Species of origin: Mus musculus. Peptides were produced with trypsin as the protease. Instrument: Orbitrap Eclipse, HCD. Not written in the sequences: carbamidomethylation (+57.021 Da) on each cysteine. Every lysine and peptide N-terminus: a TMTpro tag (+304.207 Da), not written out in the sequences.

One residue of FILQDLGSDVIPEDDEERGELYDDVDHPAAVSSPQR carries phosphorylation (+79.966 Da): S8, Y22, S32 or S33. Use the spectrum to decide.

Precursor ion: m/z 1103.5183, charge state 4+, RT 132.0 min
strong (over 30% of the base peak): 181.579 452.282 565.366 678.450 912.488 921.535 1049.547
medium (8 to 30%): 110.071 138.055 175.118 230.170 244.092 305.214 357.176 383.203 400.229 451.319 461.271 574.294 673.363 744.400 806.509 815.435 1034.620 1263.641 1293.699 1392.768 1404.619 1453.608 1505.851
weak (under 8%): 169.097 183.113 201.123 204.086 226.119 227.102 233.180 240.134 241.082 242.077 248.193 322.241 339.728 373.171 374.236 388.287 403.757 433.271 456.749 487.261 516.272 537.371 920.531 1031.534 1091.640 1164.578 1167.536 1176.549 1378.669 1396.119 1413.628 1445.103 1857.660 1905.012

Ion(s) y(5) at 574.294, y(9) at 912.488 and y(10) at 1049.547: match for Y22, no match for S32. The site that agrees with y(5) at 574.294, y(9) at 912.488 and y(10) at 1049.547 is Y22 and not S33. Ion(s) b(9) at 1293.699, b(10) at 1392.768 and y(25) 2+ at 1453.608: match for Y22, no match for S8. Y22 bears the modification, and the peptide is FILQDLGSDVIPEDDEERGELY[+79.9663]DDVDHPAAVSSPQR.

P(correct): 0.99
Ion assignments:
110.071  imm H
169.097  internal-PA
175.118  y(1)
226.119  internal-PQ
227.102  internal-PE
240.134  internal-PAA
244.092  internal-QD
305.214  tag ion
357.176  internal-LQD
373.171  internal-DLGS
383.203  y(3)-NH3
400.229  y(3)
452.282  b(1)
456.749  y(9) 2+
487.261  y(4)
516.272  y(10)-H2O 2+
537.371  a(2)
565.366  b(2)
574.294  y(5)
673.363  y(6)
678.450  b(3)
744.400  y(7)
806.509  b(4)
815.435  y(8)
912.488  y(9)
921.535  b(5)
1031.534  y(10)-H2O
1034.620  b(6)
1049.547  y(10)
1091.640  b(7)
1164.578  y(11)
1263.641  y(12)
1293.699  b(9)
1378.669  y(13)
1392.768  b(10)
1445.103  y(25)-NH3 2+
1453.608  y(25) 2+
1505.851  b(11)